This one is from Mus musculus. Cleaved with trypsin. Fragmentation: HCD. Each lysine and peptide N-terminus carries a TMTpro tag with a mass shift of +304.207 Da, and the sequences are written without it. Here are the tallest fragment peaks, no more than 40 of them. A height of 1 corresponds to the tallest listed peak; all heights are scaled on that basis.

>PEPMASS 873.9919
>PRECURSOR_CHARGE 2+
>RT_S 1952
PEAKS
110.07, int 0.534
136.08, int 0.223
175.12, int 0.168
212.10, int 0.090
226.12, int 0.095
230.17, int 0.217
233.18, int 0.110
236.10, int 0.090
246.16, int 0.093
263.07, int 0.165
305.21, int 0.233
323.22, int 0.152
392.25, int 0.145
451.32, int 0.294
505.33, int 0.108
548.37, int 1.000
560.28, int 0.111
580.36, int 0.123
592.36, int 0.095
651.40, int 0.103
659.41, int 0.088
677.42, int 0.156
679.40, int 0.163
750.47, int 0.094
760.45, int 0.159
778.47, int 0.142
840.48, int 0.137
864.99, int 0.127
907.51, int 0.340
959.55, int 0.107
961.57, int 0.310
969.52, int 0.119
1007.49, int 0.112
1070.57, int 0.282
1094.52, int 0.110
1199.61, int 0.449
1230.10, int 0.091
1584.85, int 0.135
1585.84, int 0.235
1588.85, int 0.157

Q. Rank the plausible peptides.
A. SLSSVEYEPK
Confidence: 99%
Alternative assignments: none in contention

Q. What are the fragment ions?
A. 451.32 y1, 548.37 y2, 677.42 y3, 840.48 y4, 969.52 y5, 392.25 b1, 505.33 b2, 592.36 b3, 679.40 b4, 778.47 b5, 907.51 b6, 1070.57 b7, 1199.61 b8, 659.41 y3-H2O, 760.45 b5-H2O, 651.40 a4, 750.47 a5, 864.99 p-H2O++, 136.08 imm Y, 305.21 intact tag

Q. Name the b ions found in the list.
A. b1, b2, b3, b4, b5, b6, b7 and b8.

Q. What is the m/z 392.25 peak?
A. The signal at m/z 392.25 corresponds to b1, namely the first residue (S), charge 1+.

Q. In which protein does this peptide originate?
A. Propionyl-CoA carboxylase alpha chain, mitochondrial (Pcca, Q91ZA3), residues 46 to 55.

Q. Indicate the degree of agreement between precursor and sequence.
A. The error is -0.2 ppm, given a calculated m/z of 873.9921.